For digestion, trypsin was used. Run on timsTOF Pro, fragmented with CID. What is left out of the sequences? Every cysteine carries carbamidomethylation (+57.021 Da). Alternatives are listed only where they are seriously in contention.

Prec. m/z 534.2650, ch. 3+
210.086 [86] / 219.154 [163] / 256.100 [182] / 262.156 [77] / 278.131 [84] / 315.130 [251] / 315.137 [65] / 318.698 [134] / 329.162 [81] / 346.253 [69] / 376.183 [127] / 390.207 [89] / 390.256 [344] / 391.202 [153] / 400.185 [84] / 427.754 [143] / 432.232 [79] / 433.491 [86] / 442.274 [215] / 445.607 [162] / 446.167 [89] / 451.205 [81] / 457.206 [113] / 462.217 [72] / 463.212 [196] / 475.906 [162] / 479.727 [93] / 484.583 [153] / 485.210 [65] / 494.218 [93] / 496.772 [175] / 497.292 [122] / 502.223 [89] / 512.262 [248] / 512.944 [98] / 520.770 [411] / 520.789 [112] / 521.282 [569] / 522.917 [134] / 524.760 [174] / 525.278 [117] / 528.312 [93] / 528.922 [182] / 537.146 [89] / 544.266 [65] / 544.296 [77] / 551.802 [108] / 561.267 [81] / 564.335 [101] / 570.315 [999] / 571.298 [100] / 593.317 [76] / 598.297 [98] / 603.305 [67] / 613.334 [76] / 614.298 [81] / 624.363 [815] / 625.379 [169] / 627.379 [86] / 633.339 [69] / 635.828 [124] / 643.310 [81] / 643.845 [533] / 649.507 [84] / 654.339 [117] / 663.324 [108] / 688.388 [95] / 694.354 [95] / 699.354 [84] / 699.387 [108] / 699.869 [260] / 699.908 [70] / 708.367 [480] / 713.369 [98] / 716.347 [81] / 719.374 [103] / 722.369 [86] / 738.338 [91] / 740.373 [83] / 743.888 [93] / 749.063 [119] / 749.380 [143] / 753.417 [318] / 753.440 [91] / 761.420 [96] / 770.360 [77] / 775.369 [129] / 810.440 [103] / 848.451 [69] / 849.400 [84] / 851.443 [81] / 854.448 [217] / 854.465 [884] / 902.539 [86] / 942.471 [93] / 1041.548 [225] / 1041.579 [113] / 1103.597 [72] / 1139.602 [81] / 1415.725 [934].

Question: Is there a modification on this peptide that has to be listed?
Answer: No, none.

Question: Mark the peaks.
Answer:
  390.256 y3
  624.363 y5
  753.417 y6
  854.448 y7
  520.770 y8++
  1139.602 y9
  570.315 y9++
  643.845 y10++
  1415.725 y11
  708.367 y11++
  743.888 y12++
  315.130 b3
  561.267 b5
  512.262 y8-NH3++
  699.354 y11-H2O++

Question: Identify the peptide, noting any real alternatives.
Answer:
1. NAEFVWTEPHSKR: confident

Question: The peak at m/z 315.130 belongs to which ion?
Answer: m/z 315.130 corresponds to b3, i.e. the first 3 residues (NAE), charge 1+.

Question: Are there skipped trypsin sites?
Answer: Yes: after K12 (1 in all).

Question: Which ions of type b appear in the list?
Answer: b3 and b5.